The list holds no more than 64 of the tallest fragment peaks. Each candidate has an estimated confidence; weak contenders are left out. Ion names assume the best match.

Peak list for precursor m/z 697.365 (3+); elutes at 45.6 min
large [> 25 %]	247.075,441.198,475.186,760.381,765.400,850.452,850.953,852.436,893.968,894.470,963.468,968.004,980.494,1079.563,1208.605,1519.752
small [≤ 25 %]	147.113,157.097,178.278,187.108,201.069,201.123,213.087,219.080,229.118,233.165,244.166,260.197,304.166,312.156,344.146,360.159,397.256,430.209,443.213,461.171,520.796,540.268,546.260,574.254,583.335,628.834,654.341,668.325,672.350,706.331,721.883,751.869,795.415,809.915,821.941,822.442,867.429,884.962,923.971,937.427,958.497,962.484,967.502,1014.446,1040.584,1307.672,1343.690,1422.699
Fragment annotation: 147.113 = y1+ | 244.166 = y2+ | 1040.584 = y10+ | 520.796 = y10++ | 628.834 = y12++ | 1343.690 = y13+ | 672.350 = y13++ | 721.883 = y14++ | 765.400 = y15++ | 821.941 = y16++ | 850.452 = y17++ | 893.968 = y18++ | 967.502 = y19++ | 157.097 = b1+ | 304.166 = b2+ | 923.971 = b18++ | 884.962 = y18-H2O++ | 958.497 = y19-H2O++ | 430.209 = b4-H2O+ | 822.442 = y16++ M+1 | 850.953 = y17++ M+1 | 894.470 = y18++ M+1 | 968.004 = y19++ M+1
Candidates:
1. (+43.01)-LFSGLSVSSEGPSQRLGTPK: 0.75
2. another sequence or form: 0.25

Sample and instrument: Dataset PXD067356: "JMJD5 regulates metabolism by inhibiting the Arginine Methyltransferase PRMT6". Species in the dataset: Homo sapiens and Mus musculus. Sample conditions: genotype: JMJD5 catalytically dead mutant. Digestion protease: trypsin. The measurements used Orbitrap Fusion Lumos as the mass spectrometer and HCD for fragmentation.